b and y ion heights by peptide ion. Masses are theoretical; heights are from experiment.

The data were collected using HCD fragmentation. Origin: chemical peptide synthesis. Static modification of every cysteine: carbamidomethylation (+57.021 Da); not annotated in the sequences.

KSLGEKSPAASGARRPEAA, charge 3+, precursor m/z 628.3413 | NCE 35
216.1343	12	b2
329.2183	6	b3
515.2824	6	b5
557.2986	19	b12²⁺
577.3073	25	y12²⁺
620.8233	56	y13²⁺
684.8707	56	y14²⁺
749.3920	25	y15²⁺
777.9028	100	y16²⁺
834.4448	56	y17²⁺
877.9608	88	y18²⁺

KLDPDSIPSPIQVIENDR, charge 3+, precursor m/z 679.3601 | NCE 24
175.1190	5	y1
242.1863	1	b2
290.1459	4	y2
323.6614	8	y5²⁺
357.2133	11	b3
373.1956	6	y6²⁺
385.2082	3	b7²⁺
404.1888	17	y3
433.7346	3	b8²⁺
437.2249	17	y7²⁺
477.2505	5	b9²⁺
525.7769	34	b10²⁺
533.2314	57	y4
542.2933	58	y9²⁺
569.2930	3	b5
582.3190	17	b11²⁺
585.8093	3	y10²⁺
634.3357	63	y11²⁺
646.3155	85	y5
656.3250	14	b6
690.8777	2	y12²⁺
695.8824	33	b13²⁺
745.3839	80	y6
752.4245	6	b14²⁺
769.4091	100	b7
816.9458	2	b15²⁺
840.4336	2	y15²⁺
866.4618	2	b8
873.4424	76	y7
953.4938	57	b9
954.4891	25	y17²⁺
986.5266	10	y8
1050.5466	1	b10
1083.5793	13	y9
1163.6306	28	b11
1170.6113	5	y10
1267.6641	7	y11
1291.6892	8	b12
1390.7577	3	b13

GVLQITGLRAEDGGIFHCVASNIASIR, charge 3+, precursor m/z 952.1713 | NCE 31
175.1190	15	y1
270.1812	15	b3
398.2398	15	b4
446.2722	8	y4
614.3168	62	y11²⁺
673.3992	8	y6
687.8510	23	y12²⁺
760.4312	31	y7
801.4145	46	y15²⁺
831.4683	69	y8
882.9732	31	b17²⁺
930.5367	69	y9
962.9885	31	b18²⁺
1012.5228	15	b19²⁺
1048.0413	15	b20²⁺
1090.5674	100	y10
1091.5574	46	b21²⁺
1122.0712	8	y21²⁺
1172.5950	23	y22²⁺
1227.6262	31	y11
1229.1370	15	y23²⁺
1253.6848	38	b12
1293.1663	8	y24²⁺
1367.7278	15	b14
1374.6947	8	y12
1480.8118	15	b15
1627.8802	23	b16